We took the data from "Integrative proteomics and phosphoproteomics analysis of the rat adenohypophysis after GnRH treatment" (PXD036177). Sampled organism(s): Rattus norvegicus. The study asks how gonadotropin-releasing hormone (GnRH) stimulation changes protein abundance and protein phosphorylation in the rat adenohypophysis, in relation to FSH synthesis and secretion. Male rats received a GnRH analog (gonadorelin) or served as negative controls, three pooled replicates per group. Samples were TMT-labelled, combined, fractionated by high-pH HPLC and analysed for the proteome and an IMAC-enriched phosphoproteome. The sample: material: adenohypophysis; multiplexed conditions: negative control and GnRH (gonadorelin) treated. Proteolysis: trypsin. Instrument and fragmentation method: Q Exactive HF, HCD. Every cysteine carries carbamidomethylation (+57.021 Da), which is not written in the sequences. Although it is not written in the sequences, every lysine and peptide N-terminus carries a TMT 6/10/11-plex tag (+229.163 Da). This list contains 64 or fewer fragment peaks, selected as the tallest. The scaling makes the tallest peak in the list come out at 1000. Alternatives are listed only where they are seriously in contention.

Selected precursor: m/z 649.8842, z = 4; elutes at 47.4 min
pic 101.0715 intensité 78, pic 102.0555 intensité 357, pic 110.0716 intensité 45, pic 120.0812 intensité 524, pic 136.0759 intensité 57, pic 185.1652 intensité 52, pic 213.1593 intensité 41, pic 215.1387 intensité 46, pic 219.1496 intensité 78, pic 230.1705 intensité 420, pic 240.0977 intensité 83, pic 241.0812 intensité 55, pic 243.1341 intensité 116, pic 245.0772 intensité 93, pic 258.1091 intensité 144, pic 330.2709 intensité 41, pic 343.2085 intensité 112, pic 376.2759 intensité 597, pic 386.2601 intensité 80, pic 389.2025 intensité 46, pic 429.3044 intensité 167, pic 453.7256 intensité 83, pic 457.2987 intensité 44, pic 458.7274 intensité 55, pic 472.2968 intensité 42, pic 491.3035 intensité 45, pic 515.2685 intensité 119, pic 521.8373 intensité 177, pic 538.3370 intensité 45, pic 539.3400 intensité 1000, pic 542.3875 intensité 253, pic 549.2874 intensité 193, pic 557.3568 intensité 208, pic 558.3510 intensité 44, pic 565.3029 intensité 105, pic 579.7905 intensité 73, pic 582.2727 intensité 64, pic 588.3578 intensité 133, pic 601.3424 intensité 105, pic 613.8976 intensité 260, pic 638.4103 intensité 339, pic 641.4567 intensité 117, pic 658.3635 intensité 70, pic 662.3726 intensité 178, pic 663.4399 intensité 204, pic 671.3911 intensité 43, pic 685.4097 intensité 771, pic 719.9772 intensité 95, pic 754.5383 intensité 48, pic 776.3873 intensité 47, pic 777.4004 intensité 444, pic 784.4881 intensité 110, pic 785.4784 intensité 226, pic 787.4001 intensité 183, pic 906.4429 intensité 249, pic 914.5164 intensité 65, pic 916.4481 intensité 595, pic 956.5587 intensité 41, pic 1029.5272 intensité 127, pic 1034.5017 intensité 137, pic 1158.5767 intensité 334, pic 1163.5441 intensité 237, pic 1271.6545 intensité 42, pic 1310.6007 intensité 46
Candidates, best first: {"EIEGEEIEIVLAKPPDK": "99%"}
Elemental formula: C109[13C]12H201N22[15N]3O36
Calculated monoisotopic mass: 2595.4980 Da
Intensity explained: 49%
Cleavages seen: 15 of 16
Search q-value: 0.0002
Stretches of unproven order: E1-I2
Fragment matches:
mz,ion
102.06,imm. E
230.17,cleaved tag
343.21,y4++
376.28,y1
472.30,b2
491.30,y2
521.84,y5++
542.39,internal LAK
557.36,y6++
588.36,y3
601.34,b3
613.90,y7++
641.46,internal VLAK
658.36,b4
663.44,y8++
685.41,y4
719.98,y9++
784.49,y10++
787.40,b5
916.45,b6
956.56,b13++
1029.53,b7
1158.58,b8
1271.65,b9
Apparently also in the isolation window: FGDLDEQEFVYK, charge 3, m/z 650.01; its peaks: y2 539.34, b3 549.29, y3 638.41, b4 662.37, b5 777.40, y4 785.48, b6 906.44, y5 914.52, b7 1034.50, b8 1163.54